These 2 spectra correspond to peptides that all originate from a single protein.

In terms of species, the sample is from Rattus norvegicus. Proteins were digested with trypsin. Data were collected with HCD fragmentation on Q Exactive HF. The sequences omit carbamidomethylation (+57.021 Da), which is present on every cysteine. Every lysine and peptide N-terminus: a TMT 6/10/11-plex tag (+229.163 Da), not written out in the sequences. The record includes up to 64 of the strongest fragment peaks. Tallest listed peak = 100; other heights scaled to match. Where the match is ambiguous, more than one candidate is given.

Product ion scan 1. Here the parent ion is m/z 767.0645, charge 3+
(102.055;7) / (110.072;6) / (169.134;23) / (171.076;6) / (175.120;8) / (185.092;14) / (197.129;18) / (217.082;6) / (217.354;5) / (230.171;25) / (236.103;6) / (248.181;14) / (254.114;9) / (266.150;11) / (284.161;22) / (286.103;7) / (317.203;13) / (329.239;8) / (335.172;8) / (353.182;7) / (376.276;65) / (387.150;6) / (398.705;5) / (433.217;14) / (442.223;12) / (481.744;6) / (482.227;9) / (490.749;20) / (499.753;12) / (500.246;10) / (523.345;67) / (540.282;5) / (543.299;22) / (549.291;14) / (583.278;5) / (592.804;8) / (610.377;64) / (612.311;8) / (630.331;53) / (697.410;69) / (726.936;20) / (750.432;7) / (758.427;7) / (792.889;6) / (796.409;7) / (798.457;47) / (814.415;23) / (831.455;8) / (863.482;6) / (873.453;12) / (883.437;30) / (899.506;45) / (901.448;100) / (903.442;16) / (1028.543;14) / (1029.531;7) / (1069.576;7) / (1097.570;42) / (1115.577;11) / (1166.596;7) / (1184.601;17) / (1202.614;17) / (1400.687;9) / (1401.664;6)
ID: SPESPSSPVSSETTSSFK (99%)
Interpreted peaks:
- b7, 901.448
- y4, 697.410
- y2, 523.345
- y1, 376.276
- y3, 610.377
- b4, 630.331
- y5, 798.457
- y6, 899.506
- b9, 1097.570
- b7-H2O, 883.437
- cleaved tag, 230.171
- internal PV-CO, 169.134
- b6, 814.415
- b3, 543.299
- internal SPV, 284.161
- internal PV, 197.129
- b10, 1184.601
- y9, 1202.614
- y7, 1028.543
- y8-H2O++, 549.291
- internal SP, 185.092
- b1, 317.203
- a7, 873.453
- y8, 1115.577
- internal SPV-H2O, 266.150
- b12, 1400.687
- y9-H2O++, 592.804
- b6-H2O, 796.409
- b10-H2O, 1166.596
- immonium E, 102.055
- a9, 1069.576
- internal ES, 217.082

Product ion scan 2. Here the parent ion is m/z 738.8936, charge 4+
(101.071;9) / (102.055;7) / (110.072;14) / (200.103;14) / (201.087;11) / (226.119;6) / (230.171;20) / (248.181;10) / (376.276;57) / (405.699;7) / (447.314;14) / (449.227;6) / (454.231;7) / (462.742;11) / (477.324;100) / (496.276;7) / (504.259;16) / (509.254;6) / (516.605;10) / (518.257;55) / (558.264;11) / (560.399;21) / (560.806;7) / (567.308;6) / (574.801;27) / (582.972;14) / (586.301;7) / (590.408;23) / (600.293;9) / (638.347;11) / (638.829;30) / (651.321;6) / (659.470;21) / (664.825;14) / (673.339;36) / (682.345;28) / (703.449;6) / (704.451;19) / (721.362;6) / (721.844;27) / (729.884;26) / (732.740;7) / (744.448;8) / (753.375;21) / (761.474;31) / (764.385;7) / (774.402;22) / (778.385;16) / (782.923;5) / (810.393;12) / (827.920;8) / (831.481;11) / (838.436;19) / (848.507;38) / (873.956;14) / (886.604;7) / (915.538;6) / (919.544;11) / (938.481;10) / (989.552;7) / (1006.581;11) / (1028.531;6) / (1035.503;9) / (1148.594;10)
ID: EHAADGPQLQSLAQAEASASGNLTK (99%)
Interpreted peaks:
- y2, 477.324
- y1, 376.276
- b8++, 518.257
- y6, 848.507
- b11-H2O++, 673.339
- y5, 761.474
- b10++, 638.829
- b11++, 682.345
- b9++, 574.801
- b12-H2O++, 729.884
- y3, 590.408
- b13++, 774.402
- b5, 753.375
- cleaved tag, 230.171
- b14++, 838.436
- y4, 704.451
- b15++, 873.956
- internal AQ, 200.103
- immonium H, 110.072
- b6, 810.393
- y8, 1006.581
- y7, 919.544
- b4, 638.347
- y6-NH3, 831.481
- internal AE, 201.087
- b16++, 938.481
- b9, 1148.594
- b8, 1035.503
- immonium Q, 101.071
- y5-NH3, 744.448
- y8-NH3, 989.552
- b6++, 405.699
- immonium E, 102.055
- b2, 496.276
- b7++, 454.231
- internal PQ, 226.119
- b3, 567.308
- b8-H2O++, 509.254

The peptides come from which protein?
A-kinase anchor protein 12 (Akap12, Q5QD51).